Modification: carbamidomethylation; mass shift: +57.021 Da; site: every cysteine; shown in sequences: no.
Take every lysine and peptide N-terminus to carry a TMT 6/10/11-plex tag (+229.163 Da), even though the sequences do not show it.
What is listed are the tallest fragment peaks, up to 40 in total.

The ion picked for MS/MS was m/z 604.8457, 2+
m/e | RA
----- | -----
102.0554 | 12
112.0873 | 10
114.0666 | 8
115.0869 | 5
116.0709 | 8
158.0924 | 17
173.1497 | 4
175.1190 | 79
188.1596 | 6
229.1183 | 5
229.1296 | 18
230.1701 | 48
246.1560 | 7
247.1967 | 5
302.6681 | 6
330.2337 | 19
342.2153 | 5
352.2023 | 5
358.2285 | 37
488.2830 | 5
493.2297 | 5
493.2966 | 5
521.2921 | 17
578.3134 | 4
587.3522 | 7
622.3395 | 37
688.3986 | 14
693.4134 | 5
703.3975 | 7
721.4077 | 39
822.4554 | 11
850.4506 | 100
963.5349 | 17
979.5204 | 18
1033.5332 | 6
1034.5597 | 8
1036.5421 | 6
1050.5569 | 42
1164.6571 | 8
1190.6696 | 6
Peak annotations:
  850.4506 b5
  175.1190 y1
  230.1701 intact tag
  721.4077 b4
  622.3395 b3
  358.2285 b1
  330.2337 a1
  229.1296 y2-NH3
  158.0924 y1-NH3
  521.2921 b2
  963.5349 b6
  688.3986 y6
  102.0554 imm. E
  822.4554 a5
  112.0873 imm. R-NH3
  703.3975 b4-H2O
  246.1560 y2
  587.3522 y5
  342.2153 y3-NH3
  493.2297 YTVE internal
  693.4134 a4
  488.2830 y4
  493.2966 a2
  229.1183 VE internal
Best hit: QYTVEIAR, probability 99%
Formula: C51[13C]4H90N13[15N]O16
Mass error: +0.4 ppm
Backbone bonds with an ion: 7 of 7
Protein's organism: Staphylococcus aureus
Residues whose order the peaks leave open: none

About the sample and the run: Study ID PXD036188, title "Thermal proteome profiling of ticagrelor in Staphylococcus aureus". The sample was sourced from Staphylococcus aureus. Recorded for this sample: tmt mix: ticagrelor doses and temperatures (2D thermal proteome profiling). The protein sample was treated with trypsin for digestion. Instrument | Q Exactive.